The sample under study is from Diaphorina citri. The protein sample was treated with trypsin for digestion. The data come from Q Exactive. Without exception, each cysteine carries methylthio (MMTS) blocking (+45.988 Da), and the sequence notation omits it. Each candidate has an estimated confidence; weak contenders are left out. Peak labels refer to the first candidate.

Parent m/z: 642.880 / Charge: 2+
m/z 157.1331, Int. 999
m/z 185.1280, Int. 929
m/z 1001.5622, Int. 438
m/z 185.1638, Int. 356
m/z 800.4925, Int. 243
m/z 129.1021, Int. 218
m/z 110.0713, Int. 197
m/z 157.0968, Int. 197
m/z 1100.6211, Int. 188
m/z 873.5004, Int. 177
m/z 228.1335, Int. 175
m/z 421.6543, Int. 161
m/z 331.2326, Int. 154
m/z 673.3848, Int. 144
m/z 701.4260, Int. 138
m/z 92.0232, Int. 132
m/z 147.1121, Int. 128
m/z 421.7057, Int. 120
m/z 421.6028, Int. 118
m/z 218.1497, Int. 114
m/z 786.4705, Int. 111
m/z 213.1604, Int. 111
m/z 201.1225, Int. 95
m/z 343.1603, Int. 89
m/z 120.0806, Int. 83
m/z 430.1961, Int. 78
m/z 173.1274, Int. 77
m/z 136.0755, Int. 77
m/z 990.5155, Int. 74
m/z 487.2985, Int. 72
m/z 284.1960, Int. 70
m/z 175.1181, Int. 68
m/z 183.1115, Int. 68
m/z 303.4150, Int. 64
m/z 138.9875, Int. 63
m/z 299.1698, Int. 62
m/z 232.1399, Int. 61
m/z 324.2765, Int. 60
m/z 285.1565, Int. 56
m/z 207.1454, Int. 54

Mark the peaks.
m/z 157.1331: a2
m/z 185.1280: b2
m/z 1001.5622: y10
m/z 185.1638: int IV-CO
m/z 129.1021: y1-H2O
m/z 157.0968: int VG
m/z 1100.6211: y11
m/z 873.5004: y8
m/z 228.1335: int IN
m/z 331.2326: y3
m/z 673.3848: y6
m/z 147.1121: y1
m/z 218.1497: y2
m/z 786.4705: y7
m/z 213.1604: int IV
m/z 201.1225: y2-NH3
m/z 343.1603: int IND
m/z 284.1960: b3

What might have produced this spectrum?
AIVGASINDILAK, 99%

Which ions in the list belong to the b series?
b2 and b3.

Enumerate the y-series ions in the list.
y1, y2, y3, y6, y7, y8, y10 and y11.

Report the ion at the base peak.
It is a2 at m/z 157.1331: the first 2 residues (AI), charge 1+, minus CO.

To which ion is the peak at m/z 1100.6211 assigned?
m/z 1100.6211 is due to y11, that is, the last 11 residues (VGASINDILAK), charge 1+.